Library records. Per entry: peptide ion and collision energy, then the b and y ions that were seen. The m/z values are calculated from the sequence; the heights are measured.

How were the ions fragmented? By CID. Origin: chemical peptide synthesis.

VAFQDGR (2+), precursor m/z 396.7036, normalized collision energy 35
• [171.1128]=307 [b2]
• [175.1190]=6 [y1]
• [232.1404]=122 [y2]
• [238.1166]=2 [y4++]
• [311.6508]=753 [y5++]
• [318.1812]=71 [b3]
• [347.1674]=191 [y3]
• [347.1694]=191 [y6++]
• [446.2398]=38 [b4]
• [475.2259]=244 [y4]
• [561.2667]=73 [b5]
• [618.2882]=2 [b6]
• [622.2944]=1000 [y5]
• [693.3315]=156 [y6]

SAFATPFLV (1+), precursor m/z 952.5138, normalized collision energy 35
• [306.1448]=2 [b3]
• [377.1819]=3 [b4]
• [378.2387]=7 [y3]
• [475.2915]=1000 [y4]
• [478.2296]=57 [b5]
• [575.2824]=16 [b6]
• [576.3392]=128 [y5]
• [647.3763]=43 [y6]
• [722.3508]=79 [b7]
• [794.4447]=84 [y7]
• [835.4349]=694 [b8]
• [865.4818]=1 [y8]

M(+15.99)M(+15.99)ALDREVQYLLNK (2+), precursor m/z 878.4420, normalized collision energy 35
• [261.1557]=267 [y2]
• [295.0781]=105 [b2]
• [366.1152]=62 [b3]
• [374.2398]=365 [y3]
• [439.2607]=57 [y7++]
• [440.1886]=13 [b7++]
• [479.1992]=71 [b4]
• [487.3239]=376 [y4]
• [553.7521]=616 [b9++]
• [581.8326]=139 [y9++]
• [594.2262]=442 [b5]
• [635.2838]=1000 [b10++]
• [639.3461]=117 [y10++]
• [650.3872]=478 [y5]
• [691.8258]=246 [b11++]
• [695.8881]=121 [y11++]
• [731.4066]=73 [y12++]
• [748.3678]=570 [b12++]
• [750.3273]=295 [b6]
• [778.4457]=216 [y6]
• [978.4383]=358 [b8]
• [1006.5568]=126 [y8]
• [1106.4969]=413 [b9]
• [1162.6578]=453 [y9]
• [1269.5602]=229 [b10]
• [1277.6848]=31 [y10]
• [1382.6443]=344 [b11]
• [1390.7689]=24 [y11]
• [1495.7284]=106 [b12]
• [1609.7712]=28 [b13]

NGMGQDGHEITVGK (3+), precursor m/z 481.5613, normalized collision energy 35
• [147.1128]=10 [y1]
• [152.1050]=2 [y3++]
• [172.0717]=36 [b2]
• [204.1343]=13 [y2]
• [259.1708]=2 [y5++]
• [303.1122]=187 [b3]
• [303.2027]=187 [y3]
• [360.1336]=14 [b4]
• [392.2216]=41 [y7++]
• [399.1534]=10 [b8++]
• [404.2504]=375 [y4]
• [420.7323]=116 [y8++]
• [463.6747]=117 [b9++]
• [478.2458]=4 [y9++]
• [488.1922]=7 [b5]
• [517.3344]=16 [y5]
• [520.2167]=4 [b10++]
• [542.2751]=62 [y10++]
• [570.7405]=1000 [b11++]
• [570.7858]=1000 [y11++]
• [603.2191]=30 [b6]
• [620.2748]=11 [b12++]
• [636.3061]=224 [y12++]
• [646.3770]=12 [y6]
• [660.2406]=8 [b7]
• [664.8168]=263 [y13++]
• [783.4359]=8 [y7]
• [797.2995]=3 [b8]
• [840.4574]=2 [y8]
• [1039.4261]=2 [b10]
• [1140.4739]=1 [b11]
• [1140.5643]=1 [y11]

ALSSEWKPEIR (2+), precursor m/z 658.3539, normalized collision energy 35
• [185.1284]=1 [b2]
• [272.1605]=42 [b3]
• [288.2030]=598 [y2]
• [359.1925]=11 [b4]
• [414.7400]=44 [y6++]
• [417.2456]=25 [y3]
• [479.2613]=22 [y7++]
• [488.2351]=76 [b5]
• [514.2984]=1000 [y4]
• [522.7773]=185 [y8++]
• [566.2933]=636 [y9++]
• [571.2980]=10 [b10++]
• [622.8353]=78 [y10++]
• [642.3933]=366 [y5]
• [674.3144]=150 [b6]
• [802.4094]=67 [b7]
• [828.4727]=616 [y6]
• [899.4622]=19 [b8]
• [957.5153]=120 [y7]
• [1028.5048]=530 [b9]
• [1044.5472]=77 [y8]
• [1131.5793]=159 [y9]
• [1141.5887]=90 [b10]
• [1244.6633]=1 [y10]

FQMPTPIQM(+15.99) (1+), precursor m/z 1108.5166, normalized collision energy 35
• [407.1747]=22 [b3]
• [407.1959]=22 [y3]
• [504.2275]=820 [b4]
• [504.2487]=820 [y4]
• [605.2752]=65 [b5]
• [605.2963]=65 [y5]
• [702.3279]=1000 [b6]
• [702.3491]=1000 [y6]
• [815.4120]=412 [b7]
• [833.3896]=594 [y7]
• [943.4706]=412 [b8]
• [961.4482]=9 [y8]

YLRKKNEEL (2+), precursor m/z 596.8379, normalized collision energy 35
• [277.1547]=30 [b2]
• [345.2265]=21 [b5++]
• [390.1871]=12 [y3]
• [402.2480]=38 [b6++]
• [433.2558]=74 [b3]
• [458.7642]=23 [y7++]
• [466.7693]=311 [b7++]
• [504.2300]=9 [y4]
• [531.2905]=1000 [b8++]
• [561.3508]=204 [b4]
• [689.4457]=86 [b5]
• [760.4199]=25 [y6]
• [803.4886]=80 [b6]
• [916.5211]=26 [y7]
• [932.5312]=59 [b7]
• [1061.5739]=13 [b8]

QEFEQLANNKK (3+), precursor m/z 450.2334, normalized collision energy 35
• [138.1075]=1 [y2++]
• [147.1128]=19 [y1]
• [195.1290]=56 [y3++]
• [252.1505]=68 [y4++]
• [258.1085]=42 [b2]
• [275.2078]=10 [y2]
• [287.6690]=212 [y5++]
• [344.2110]=268 [y6++]
• [389.2507]=41 [y3]
• [405.1768]=23 [b3]
• [408.2403]=570 [y7++]
• [472.7616]=386 [y8++]
• [503.2936]=169 [y4]
• [534.2195]=20 [b4]
• [546.2958]=1000 [y9++]
• [574.3307]=280 [y5]
• [601.7936]=120 [b10++]
• [610.8171]=76 [y10++]
• [662.2780]=29 [b5]
• [687.4148]=90 [y6]
• [775.3621]=10 [b6]
• [815.4734]=6 [y7]
• [846.3992]=4 [b7]
• [944.5160]=1 [y8]
• [1074.4851]=1 [b9]
• [1091.5844]=1 [y9]

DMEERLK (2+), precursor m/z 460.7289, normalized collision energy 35
• [147.1128]=40 [y1]
• [247.0747]=154 [b2]
• [260.1969]=28 [y2]
• [273.1739]=12 [y4++]
• [331.1341]=8 [b5++]
• [337.6952]=91 [y5++]
• [376.1173]=58 [b3]
• [387.6762]=11 [b6++]
• [403.2155]=1000 [y6++]
• [416.2980]=189 [y3]
• [505.1599]=25 [b4]
• [545.3406]=369 [y4]
• [661.2610]=77 [b5]
• [674.3832]=692 [y5]
• [774.3451]=161 [b6]
• [805.4236]=7 [y6]